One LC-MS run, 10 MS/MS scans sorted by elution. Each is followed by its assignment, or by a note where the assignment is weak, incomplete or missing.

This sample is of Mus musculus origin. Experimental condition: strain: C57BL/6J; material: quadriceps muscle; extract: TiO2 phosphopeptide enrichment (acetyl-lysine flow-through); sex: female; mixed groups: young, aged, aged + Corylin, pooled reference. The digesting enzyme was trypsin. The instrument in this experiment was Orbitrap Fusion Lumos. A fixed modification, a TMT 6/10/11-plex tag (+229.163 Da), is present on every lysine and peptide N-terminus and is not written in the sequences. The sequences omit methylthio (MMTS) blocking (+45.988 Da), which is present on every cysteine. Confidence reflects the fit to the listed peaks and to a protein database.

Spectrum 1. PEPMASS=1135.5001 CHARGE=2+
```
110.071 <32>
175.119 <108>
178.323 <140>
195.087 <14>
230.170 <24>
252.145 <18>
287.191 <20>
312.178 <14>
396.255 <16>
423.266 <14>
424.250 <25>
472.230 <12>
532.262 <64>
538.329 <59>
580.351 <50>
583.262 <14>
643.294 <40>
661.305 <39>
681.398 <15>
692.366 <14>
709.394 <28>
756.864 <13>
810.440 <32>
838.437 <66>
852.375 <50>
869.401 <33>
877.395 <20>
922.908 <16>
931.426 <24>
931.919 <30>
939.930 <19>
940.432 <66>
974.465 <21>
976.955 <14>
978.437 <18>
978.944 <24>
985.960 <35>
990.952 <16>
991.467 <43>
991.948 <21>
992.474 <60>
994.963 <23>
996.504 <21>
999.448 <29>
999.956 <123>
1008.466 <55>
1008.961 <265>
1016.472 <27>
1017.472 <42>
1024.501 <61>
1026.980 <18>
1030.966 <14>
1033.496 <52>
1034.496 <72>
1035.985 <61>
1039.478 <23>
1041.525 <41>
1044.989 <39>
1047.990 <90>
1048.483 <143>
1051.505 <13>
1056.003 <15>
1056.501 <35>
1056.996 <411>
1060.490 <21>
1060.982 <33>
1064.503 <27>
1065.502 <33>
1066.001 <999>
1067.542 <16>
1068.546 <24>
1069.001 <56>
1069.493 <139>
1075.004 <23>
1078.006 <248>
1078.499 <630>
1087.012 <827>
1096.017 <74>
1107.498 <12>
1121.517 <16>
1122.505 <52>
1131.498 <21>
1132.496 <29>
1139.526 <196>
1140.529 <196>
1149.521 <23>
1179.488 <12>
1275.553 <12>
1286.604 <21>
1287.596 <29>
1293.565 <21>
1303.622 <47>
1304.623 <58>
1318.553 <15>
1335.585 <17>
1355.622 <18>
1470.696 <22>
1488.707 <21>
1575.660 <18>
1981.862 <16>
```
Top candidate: GHREEGEDFS[+79.9663]REYGHR
Conf.: 90%
Formula: C89[13C]4H138N30[15N]O34P; Taxon: Mus musculus
Interpreted peaks: imm(H) at 110.071, y1 at 175.119, intact tag at 230.170, b1 at 287.191, y2 at 312.178, a2 at 396.255, b2 at 424.250, y4 at 532.262, b3 at 580.351, y5-H2O at 643.294, y5 at 661.305, a4 at 681.398, b4-NH3 at 692.366, b4 at 709.394, a5 at 810.440, b5 at 838.437, a7 at 996.504, b15-H3PO4^2 at 999.448, b7 at 1024.501, y8-H3PO4 at 1033.496, b8-H2O at 1121.517, b8-NH3 at 1122.505, b8 at 1139.526, b8+i at 1140.529, b9 at 1286.604, b10-H3PO4 at 1355.622

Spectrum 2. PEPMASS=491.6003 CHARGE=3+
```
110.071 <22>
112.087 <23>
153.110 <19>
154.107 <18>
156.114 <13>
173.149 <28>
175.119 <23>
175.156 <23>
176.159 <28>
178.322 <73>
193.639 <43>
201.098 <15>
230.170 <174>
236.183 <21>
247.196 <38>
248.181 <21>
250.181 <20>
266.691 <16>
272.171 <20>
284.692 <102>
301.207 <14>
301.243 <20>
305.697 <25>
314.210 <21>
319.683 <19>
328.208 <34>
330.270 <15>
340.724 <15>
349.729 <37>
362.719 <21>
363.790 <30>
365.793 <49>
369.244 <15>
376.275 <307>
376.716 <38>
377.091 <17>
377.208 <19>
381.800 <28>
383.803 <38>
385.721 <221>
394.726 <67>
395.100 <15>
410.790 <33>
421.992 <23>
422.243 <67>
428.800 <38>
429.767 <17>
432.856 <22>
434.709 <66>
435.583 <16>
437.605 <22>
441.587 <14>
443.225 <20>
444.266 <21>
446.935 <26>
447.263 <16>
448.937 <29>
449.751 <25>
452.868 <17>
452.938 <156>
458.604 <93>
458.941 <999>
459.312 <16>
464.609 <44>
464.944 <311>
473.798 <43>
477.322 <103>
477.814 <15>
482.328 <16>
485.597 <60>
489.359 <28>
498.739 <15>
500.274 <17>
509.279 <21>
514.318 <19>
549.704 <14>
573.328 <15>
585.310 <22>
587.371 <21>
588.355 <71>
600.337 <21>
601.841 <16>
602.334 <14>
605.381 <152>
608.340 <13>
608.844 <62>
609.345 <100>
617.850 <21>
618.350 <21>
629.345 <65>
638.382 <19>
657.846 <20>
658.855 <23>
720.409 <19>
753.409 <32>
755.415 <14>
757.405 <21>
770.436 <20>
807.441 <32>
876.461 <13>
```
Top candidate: RLS[+79.9663]SDQTK
Conf.: 98%
Formula: C53[13C]8H108N15[15N]2O22P; Taxon: Mus musculus
Interpreted peaks: imm(R-NH3) at 112.087, b1^2 at 193.639, intact tag at 230.170, b2^2 at 250.181, b3-H3PO4^2 at 284.692, b4-H3PO4^2 at 328.208, y1 at 376.275, b5-H3PO4^2 at 385.721, b5^2 at 434.709, b6-H3PO4^2 at 449.751, prec-H3PO4^3 at 458.941, y2-H2O at 459.312, y2 at 477.322, b2-NH3 at 482.328, prec-H2O^3 at 485.597, b6^2 at 498.739, b7-H3PO4^2 at 500.274, y3-H2O at 587.371, y3-NH3 at 588.355, y3 at 605.381, y4 at 720.409, b5-H3PO4 at 770.436, y5 at 807.441, y6-H3PO4 at 876.461

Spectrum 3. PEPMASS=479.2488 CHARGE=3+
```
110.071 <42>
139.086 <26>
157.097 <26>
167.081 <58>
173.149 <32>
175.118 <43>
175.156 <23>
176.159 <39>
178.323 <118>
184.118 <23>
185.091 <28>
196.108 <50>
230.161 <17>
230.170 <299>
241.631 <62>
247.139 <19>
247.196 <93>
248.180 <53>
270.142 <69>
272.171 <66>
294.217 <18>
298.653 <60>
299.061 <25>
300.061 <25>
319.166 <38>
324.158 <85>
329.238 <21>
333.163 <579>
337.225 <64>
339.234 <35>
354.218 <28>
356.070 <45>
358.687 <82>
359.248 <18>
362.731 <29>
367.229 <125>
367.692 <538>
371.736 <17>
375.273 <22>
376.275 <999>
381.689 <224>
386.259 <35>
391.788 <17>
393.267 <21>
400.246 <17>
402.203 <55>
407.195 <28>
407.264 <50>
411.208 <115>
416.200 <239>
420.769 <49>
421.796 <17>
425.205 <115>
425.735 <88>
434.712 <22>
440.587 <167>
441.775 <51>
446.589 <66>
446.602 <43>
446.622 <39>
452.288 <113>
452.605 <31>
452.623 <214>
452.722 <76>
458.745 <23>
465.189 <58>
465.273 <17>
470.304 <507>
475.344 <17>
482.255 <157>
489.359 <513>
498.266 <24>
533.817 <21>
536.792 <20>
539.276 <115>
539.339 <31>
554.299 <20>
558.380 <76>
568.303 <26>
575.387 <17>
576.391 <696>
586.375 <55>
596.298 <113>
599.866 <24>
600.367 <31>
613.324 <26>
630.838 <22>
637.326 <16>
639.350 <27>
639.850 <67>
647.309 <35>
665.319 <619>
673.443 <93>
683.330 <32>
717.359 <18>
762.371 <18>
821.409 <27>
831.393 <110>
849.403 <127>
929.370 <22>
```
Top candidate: HDGGS[+79.9663]PSIK
Conf.: 99%
Formula: C53[13C]8H101N14[15N]2O21P; Taxon: Mus musculus
Interpreted peaks: imm(H) at 110.071, int PS-CO at 157.097, int PS-H2O at 167.081, b1^2 at 184.118, int PS at 185.091, intact tag at 230.170, b2^2 at 241.631, b3^2 at 270.142, b4^2 at 298.653, b5-H3PO4^2 at 333.163, y4^2 at 337.225, a1 at 339.234, y1-NH3 at 359.248, b1 at 367.229, y5-H3PO4^2 at 371.736, y1 at 376.275, b6-H3PO4^2 at 381.689, y6-H3PO4^2 at 400.246, b7-H3PO4^2 at 425.205, prec-H3PO4^3 at 446.589, b7-H2O^2 at 465.189, b2 at 482.255, y2 at 489.359, b3 at 539.276, y3-H2O at 558.380, a4 at 568.303, y3 at 576.391, b4 at 596.298, b5-H3PO4 at 665.319, y4 at 673.443, b6-H3PO4 at 762.371, b7-H3PO4 at 849.403, b7-H2O at 929.370

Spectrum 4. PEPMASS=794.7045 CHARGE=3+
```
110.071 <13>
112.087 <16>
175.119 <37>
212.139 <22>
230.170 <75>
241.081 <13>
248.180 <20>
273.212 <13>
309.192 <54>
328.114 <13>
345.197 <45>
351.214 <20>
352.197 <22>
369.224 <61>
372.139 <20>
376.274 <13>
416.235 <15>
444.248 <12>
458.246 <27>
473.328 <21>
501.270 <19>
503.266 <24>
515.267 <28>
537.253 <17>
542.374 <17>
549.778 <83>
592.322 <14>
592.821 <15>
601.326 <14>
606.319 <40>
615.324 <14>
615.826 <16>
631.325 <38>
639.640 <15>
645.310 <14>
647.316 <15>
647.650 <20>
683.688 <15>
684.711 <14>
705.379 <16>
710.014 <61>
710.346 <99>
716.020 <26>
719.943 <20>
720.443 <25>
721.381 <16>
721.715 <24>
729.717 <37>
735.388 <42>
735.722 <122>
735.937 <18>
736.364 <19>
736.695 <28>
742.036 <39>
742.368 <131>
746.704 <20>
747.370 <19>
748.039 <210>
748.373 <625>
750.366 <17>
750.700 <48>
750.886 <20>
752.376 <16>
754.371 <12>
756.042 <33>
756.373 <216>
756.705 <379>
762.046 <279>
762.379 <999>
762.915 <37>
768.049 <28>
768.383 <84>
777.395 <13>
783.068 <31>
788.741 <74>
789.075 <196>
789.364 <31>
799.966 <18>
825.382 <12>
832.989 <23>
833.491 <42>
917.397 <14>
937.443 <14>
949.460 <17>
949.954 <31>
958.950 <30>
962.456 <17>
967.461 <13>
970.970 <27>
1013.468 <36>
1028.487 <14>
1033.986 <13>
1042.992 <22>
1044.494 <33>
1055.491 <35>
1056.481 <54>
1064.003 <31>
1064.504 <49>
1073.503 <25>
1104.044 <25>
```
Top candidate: DASQQRNS[+79.9663]LPSSCQRPPR
Conf.: 99%
Formula: C89[13C]4H158N32[15N]O34PS2; Taxon: Mus musculus
Interpreted peaks: imm(R-NH3) at 112.087, y1 at 175.119, intact tag at 230.170, b1 at 345.197, y3-H2O at 351.214, y3-NH3 at 352.197, y3 at 369.224, b2 at 416.235, b6^2 at 458.246, b3 at 503.266, b7^2 at 515.267, y9^2 at 537.253, b8-H3PO4^2 at 549.778, b9-H3PO4^2 at 606.319, b4 at 631.325, prec-H3PO4^3 at 762.046, y9-H2O at 1055.491, y9-NH3 at 1056.481, y9 at 1073.503

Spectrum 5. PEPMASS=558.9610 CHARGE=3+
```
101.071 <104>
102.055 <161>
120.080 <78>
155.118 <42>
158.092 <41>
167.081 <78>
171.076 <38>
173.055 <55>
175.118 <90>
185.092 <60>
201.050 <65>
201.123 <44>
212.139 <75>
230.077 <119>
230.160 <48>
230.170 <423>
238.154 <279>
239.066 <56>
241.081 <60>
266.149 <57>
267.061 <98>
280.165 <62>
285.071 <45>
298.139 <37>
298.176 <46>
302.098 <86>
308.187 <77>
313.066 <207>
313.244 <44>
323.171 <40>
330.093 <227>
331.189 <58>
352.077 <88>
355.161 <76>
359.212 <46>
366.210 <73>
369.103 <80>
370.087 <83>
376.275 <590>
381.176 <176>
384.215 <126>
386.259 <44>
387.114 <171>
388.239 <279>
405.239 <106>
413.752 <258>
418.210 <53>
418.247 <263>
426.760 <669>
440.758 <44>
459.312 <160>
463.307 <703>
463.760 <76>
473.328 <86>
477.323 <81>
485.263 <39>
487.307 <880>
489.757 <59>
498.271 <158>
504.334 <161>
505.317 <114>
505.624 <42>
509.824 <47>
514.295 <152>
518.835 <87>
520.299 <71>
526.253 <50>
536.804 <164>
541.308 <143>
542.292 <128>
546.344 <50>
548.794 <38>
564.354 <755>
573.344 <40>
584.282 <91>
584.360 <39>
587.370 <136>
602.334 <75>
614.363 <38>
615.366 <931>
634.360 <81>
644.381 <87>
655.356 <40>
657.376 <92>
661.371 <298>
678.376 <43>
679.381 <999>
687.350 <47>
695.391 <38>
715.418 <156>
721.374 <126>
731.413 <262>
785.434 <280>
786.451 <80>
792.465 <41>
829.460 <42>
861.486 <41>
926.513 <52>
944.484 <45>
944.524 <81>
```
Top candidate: GTVQTS[+79.9663]LDTSK
Conf.: 80%
Also possible: GTVQT[+79.9663]SLDTSK (15%)
The fragments leave the site open.
Taxon: Mus musculus
Interpreted peaks, taking the likeliest candidate: imm(Q) at 101.071, int TV at 201.123, intact tag at 230.170, y4-H2O^2 at 331.189, y1 at 376.275, b2 at 388.239, a3 at 459.312, y2 at 463.307, b3 at 487.307, y3-H2O at 546.344, y3 at 564.354, a4 at 587.370, b4 at 615.366, y4-H2O at 661.371, y4 at 679.381, b6-H3PO4 at 785.434, y5 at 792.465, y6-H3PO4 at 861.486

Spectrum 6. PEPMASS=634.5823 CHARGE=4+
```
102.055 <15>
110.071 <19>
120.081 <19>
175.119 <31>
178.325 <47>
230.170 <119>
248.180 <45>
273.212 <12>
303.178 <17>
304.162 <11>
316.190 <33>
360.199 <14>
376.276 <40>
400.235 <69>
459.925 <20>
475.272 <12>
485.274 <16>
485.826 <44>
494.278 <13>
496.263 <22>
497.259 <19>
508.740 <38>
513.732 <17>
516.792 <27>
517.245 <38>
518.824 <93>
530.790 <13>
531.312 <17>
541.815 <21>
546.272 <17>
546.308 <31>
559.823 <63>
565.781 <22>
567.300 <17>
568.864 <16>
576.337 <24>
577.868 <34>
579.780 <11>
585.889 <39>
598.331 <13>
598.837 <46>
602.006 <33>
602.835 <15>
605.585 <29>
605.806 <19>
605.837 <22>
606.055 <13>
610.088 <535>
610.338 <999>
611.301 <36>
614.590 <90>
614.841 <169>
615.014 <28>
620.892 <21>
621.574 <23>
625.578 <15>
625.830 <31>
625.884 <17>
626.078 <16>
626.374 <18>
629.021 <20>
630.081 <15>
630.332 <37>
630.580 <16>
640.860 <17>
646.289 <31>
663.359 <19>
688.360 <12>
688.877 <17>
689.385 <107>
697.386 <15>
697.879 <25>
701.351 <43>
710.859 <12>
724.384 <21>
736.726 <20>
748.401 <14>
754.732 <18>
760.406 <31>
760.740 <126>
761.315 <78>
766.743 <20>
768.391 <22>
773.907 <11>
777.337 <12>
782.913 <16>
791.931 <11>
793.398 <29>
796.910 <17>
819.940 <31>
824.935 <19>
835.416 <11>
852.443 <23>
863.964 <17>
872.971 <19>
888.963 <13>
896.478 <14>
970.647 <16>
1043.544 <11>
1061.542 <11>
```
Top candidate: ASSRVS[+79.9663]GGFPEDSSKEK
Conf.: 98%
Formula: C97[13C]12H179N25[15N]3O38P; Taxon: Mus musculus
Interpreted peaks: imm(E) at 102.055, imm(F) at 120.081, intact tag at 230.170, a1 at 273.212, b4^2 at 316.190, y1 at 376.276, b6-H3PO4^2 at 400.235, y8^3 at 459.925, b3 at 475.272, y5^2 at 518.824, b9-H3PO4^2 at 530.790, y6^2 at 576.337, b9^2 at 579.780, prec-H3PO4^4 at 610.088, prec-H3PO4^4+i at 610.338, prec-H2O^4 at 630.081, prec-H2O^4+i at 630.332, prec-H2O^4+2i at 630.580, y7^2 at 640.860, y8^2 at 689.385, b12-H3PO4^2 at 701.351, y10-NH3^2 at 782.913, y11^2 at 819.940

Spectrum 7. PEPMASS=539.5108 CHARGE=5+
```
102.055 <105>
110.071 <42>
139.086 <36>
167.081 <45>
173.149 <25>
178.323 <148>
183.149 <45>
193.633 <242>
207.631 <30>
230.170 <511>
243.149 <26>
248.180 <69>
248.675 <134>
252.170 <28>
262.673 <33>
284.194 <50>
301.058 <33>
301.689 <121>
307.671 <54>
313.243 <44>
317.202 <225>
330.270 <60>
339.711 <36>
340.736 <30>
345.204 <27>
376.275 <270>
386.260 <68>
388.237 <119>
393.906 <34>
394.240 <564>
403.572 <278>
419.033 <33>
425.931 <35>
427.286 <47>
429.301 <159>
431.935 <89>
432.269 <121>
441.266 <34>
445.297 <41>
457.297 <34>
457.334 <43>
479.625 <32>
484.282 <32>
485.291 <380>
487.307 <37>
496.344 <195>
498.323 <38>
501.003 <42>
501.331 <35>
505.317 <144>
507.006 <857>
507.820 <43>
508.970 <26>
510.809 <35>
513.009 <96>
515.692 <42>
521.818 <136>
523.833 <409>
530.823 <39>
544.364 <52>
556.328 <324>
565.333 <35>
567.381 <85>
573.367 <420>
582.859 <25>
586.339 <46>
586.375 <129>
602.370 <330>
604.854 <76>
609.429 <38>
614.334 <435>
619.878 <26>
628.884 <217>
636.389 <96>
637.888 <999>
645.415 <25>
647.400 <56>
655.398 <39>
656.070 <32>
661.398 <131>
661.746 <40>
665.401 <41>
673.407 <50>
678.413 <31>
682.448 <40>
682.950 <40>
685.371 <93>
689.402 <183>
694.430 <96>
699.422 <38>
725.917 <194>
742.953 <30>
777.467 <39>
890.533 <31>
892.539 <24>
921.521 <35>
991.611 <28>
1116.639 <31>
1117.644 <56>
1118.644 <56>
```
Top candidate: SPAEAKS[+79.9663]PIEVKSPEK
Conf.: 99%
Formula: C106[13C]16H206N23[15N]4O37P; Taxon: Mus musculus
Interpreted peaks: imm(E) at 102.055, intact tag at 230.170, y3^2 at 301.689, b1 at 317.202, y4^2 at 345.204, y1 at 376.275, a2 at 386.260, int KS-H2O at 427.286, int AK at 429.301, int KS at 445.297, a3 at 457.297, int VK at 457.334, b3 at 485.291, y2-H2O at 487.307, y2 at 505.317, b6^2 at 521.818, y5^2 at 523.833, int VKS at 544.364, b7-H3PO4^2 at 556.328, y6^2 at 573.367, a4 at 586.339, int EVK at 586.375, y3 at 602.370, b8-H3PO4^2 at 604.854, b4 at 614.334, y7-H2O^2 at 628.884, y7^2 at 637.888, b9-H3PO4^2 at 661.398, int EVKS at 673.407, b5 at 685.371, y4 at 689.402, y8^2 at 694.430, b10-H3PO4^2 at 725.917, y9^2 at 742.953, y10-H3PO4^2 at 777.467, y12-H3PO4^2 at 991.611

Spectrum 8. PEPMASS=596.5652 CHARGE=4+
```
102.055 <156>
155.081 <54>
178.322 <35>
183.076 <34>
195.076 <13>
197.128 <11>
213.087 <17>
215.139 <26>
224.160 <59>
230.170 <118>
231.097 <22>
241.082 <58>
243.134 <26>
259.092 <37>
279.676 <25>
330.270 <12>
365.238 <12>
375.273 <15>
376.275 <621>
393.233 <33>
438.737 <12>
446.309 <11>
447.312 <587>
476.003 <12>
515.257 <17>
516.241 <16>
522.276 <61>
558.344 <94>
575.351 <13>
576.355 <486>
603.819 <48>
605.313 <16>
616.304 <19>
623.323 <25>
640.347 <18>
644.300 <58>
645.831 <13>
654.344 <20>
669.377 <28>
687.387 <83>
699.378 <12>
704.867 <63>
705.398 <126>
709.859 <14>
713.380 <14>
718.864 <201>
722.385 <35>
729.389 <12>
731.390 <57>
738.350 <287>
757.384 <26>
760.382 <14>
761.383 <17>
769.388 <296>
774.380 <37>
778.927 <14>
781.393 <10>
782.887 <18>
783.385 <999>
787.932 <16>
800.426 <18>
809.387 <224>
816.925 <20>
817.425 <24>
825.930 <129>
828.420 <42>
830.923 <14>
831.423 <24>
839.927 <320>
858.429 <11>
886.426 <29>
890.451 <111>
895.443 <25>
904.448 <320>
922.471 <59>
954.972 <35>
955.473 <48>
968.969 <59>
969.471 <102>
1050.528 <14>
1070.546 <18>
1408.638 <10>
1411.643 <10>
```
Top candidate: YETDAIQRTEELEEAK
Conf.: 99%
Formula: C97[13C]8H169N23[15N]2O37
Interpreted peaks: imm(E) at 102.055, int ET-H2O at 213.087, int EL-CO at 215.139, y2^2 at 224.160, intact tag at 230.170, int ET at 231.097, int EE-H2O at 241.082, int EL at 243.134, int EE at 259.092, y3-H2O^2 at 279.676, a1 at 365.238, y1 at 376.275, b1 at 393.233, y2 at 447.312, int QRTE at 515.257, int RTEE at 516.241, b2 at 522.276, y3-H2O at 558.344, y3 at 576.355, b8^2 at 603.819, b3-H2O at 605.313, b3 at 623.323, b9-NH3^2 at 645.831, b9^2 at 654.344, y4-H2O at 687.387, y4 at 705.398, b10-H2O^2 at 709.859, b10^2 at 718.864, y10-H2O^2 at 722.385, y10^2 at 731.390, b4 at 738.350, b11-H2O^2 at 774.380, y11-H2O^2 at 778.927, a5 at 781.393, b11^2 at 783.385, y11^2 at 787.932, b5 at 809.387, b12-H2O^2 at 830.923, b12-H2O^2+i at 831.423, b12^2 at 839.927, b13-H2O^2 at 895.443, b13^2 at 904.448, b6 at 922.471, b14^2 at 968.969, b14^2+i at 969.471, b7 at 1050.528

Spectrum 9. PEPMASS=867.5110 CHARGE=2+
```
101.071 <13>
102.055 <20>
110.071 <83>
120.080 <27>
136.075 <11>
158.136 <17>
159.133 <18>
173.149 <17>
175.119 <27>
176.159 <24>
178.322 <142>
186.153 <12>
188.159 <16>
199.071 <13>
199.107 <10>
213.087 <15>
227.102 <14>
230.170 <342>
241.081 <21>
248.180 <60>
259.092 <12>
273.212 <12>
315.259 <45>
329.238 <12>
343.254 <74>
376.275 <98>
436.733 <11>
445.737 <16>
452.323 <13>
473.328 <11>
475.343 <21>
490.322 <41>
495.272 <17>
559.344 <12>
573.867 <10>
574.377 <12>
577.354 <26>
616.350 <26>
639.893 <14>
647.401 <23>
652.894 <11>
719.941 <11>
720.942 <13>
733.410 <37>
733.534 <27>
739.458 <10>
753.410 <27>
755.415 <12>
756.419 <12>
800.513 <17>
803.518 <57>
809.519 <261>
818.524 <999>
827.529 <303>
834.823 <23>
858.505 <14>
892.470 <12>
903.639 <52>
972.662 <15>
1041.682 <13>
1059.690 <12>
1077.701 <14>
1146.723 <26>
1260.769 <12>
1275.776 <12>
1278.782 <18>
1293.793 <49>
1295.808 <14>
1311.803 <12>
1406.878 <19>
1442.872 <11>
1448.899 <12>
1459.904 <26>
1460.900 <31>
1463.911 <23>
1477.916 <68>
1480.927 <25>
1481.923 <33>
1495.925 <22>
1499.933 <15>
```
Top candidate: LFSSS[+79.9663]GLKK
Conf.: 55%
Also possible: LFSS[+79.9663]SGLKK (20%); LFS[+79.9663]SSGLKK (20%)
The fragments leave the site open.
Taxon: Mus musculus
Interpreted peaks, taking the likeliest candidate: imm(F) at 120.080, intact tag at 230.170, a1 at 315.259, b1 at 343.254, y1 at 376.275, y4^2 at 452.323, b2 at 490.322, b3-H2O at 559.344, y7-H3PO4^2 at 573.867, b3 at 577.354, y8-H3PO4^2 at 647.401, b5-H3PO4 at 733.410, y2 at 733.534, prec-H3PO4^2 at 818.524, prec-H2O^2 at 858.505, y4 at 903.639, y5-H3PO4 at 972.662, y6-H3PO4 at 1059.690, y7-H3PO4 at 1146.723, b8-H3PO4 at 1260.769, y8-H3PO4 at 1293.793

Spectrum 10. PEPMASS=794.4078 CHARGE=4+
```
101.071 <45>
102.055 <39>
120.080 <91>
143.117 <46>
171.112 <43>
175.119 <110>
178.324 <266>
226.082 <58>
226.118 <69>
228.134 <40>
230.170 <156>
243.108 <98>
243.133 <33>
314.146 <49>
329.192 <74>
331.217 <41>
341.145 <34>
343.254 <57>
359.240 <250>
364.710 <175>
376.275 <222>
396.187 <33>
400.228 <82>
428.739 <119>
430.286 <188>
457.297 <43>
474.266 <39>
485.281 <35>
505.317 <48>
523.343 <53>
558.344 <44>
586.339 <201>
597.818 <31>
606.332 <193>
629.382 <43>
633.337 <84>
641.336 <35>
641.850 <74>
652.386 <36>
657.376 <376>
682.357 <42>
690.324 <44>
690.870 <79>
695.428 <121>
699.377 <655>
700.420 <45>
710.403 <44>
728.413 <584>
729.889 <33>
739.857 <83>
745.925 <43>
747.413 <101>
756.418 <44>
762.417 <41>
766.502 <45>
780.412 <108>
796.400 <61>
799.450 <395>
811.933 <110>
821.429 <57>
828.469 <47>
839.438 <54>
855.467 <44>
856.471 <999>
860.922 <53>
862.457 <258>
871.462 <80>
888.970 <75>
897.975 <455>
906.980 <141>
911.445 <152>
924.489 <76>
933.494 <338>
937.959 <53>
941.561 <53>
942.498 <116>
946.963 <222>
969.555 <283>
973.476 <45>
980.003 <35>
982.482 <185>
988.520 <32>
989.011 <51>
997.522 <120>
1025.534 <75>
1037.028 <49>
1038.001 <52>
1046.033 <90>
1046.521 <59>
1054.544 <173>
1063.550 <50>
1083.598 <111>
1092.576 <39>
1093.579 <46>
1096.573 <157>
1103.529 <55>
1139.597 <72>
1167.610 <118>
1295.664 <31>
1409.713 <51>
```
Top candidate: LNEAAAGLNQAATELVQASRGT[+79.9663]PQDLAR
Conf.: 90%
Also possible: LNEAAAGLNQAATELVQAS[+79.9663]RGTPQDLAR (10%)
The fragments leave the site open.
Formula: C127[13C]4H222N40[15N]O48P; Taxon: Mus musculus
Interpreted peaks, taking the likeliest candidate: imm(Q) at 101.071, imm(E) at 102.055, int GL-CO at 143.117, int GL at 171.112, y1 at 175.119, int PQ at 226.118, int LN at 228.134, intact tag at 230.170, int NQ at 243.108, int EL at 243.133, int NQA at 314.146, int PQD at 341.145, b1 at 343.254, y3 at 359.240, b2 at 457.297, y4 at 474.266, a3 at 558.344, b3 at 586.339, a4 at 629.382, y12-H3PO4^2 at 641.336, b4 at 657.376, y6-NH3 at 682.357, y12^2 at 690.324, y13-H3PO4^2 at 690.870, y6 at 699.377, a5 at 700.420, b5-H2O at 710.403, b5 at 728.413, y13^2 at 739.857, y14-H3PO4^2 at 747.413, y14^2 at 796.400, b6 at 799.450, y15-H3PO4^2 at 811.933, b7-NH3 at 839.438, b7 at 856.471, y15^2 at 860.922, y16-H3PO4^2 at 862.457, y17-H3PO4^2 at 897.975, y16^2 at 911.445, y18-H3PO4^2 at 933.494, y17-H2O^2 at 937.959, a8 at 941.561, y17^2 at 946.963, b8 at 969.555, y18-H2O^2 at 973.476, y18^2 at 982.482, y19-H3PO4^2 at 997.522, y19-NH3^2 at 1038.001, y19^2 at 1046.521, y20-H3PO4^2 at 1054.544, b9 at 1083.598, y20^2 at 1103.529, b21-NH3^2 at 1139.597